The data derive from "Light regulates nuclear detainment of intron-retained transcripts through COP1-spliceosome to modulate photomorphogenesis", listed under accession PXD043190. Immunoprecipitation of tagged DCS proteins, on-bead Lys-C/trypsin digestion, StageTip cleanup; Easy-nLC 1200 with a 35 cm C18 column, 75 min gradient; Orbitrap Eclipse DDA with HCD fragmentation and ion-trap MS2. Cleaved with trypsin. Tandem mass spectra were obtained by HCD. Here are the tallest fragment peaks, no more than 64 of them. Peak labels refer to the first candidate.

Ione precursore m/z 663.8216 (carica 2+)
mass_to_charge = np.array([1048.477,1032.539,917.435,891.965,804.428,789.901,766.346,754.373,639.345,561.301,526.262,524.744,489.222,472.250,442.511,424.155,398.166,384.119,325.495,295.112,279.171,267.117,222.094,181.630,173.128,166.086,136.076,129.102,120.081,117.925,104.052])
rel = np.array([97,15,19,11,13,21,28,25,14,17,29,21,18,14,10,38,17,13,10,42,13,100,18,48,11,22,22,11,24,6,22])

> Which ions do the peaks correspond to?
y1 +F	166.086
y2 +I	279.171
y5 +PNA	561.301
y7 +KD	804.428
y9 +EV	1032.539
b2 +MY	295.112
b3 +E	424.155
b6 +VKD	766.346
b8²⁺ +PN	489.222
b9 +A	1048.477
b9²⁺	524.744
a2	267.117
int. DPNA	398.166
immonium M	104.052
immonium F	120.081
immonium Y	136.076

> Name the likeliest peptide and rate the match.
MYEVKDPNAIF [high, 99%]

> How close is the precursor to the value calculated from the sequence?
The calculated m/z is 663.8236, so the error is -3.0 ppm.

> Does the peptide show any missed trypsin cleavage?
1, C-terminal to K5.

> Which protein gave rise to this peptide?
Small ribosomal subunit protein eS24z (RPS24A, Q9SS17), residues 48 to 58 (not unique: other genes encoding it, 3).

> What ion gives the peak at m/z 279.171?
m/z 279.171 is due to y2, that is, the last 2 residues (IF), charge 1+.